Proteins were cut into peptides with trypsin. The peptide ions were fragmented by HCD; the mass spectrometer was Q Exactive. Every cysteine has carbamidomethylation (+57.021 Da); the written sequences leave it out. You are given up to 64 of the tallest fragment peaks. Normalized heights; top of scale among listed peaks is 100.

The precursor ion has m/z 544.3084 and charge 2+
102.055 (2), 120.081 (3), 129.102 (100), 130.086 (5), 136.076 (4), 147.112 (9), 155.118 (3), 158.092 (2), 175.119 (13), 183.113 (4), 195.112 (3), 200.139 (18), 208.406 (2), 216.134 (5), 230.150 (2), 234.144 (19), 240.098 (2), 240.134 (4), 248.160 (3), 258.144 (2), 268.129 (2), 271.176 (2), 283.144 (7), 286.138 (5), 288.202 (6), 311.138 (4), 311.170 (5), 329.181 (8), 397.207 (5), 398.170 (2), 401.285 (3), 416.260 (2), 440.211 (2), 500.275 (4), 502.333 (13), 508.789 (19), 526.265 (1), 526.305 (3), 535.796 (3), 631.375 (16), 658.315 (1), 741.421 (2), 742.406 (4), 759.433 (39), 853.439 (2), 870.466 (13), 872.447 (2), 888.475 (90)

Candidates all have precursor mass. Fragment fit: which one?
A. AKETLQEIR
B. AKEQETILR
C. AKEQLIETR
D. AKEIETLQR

Candidate B.

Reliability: 99%
Marked peaks: imm(E) (102.055), y1-NH3 (158.092), y1 (175.119), b2-NH3 (183.113), b2 (200.139), int. KE-CO (230.150), int. KE-H2O (240.134), int. KE (258.144), y2-NH3 (271.176), y2 (288.202), b3-H2O (311.170), b3 (329.181), y3 (401.285), b4-NH3 (440.211), y8-NH3^2 (500.275), y4 (502.333), y8^2 (508.789), parent-NH3^2 (535.796), y5 (631.375), y6-H2O (741.421), y6-NH3 (742.406), y6 (759.433), y7-H2O (870.466), y7 (888.475)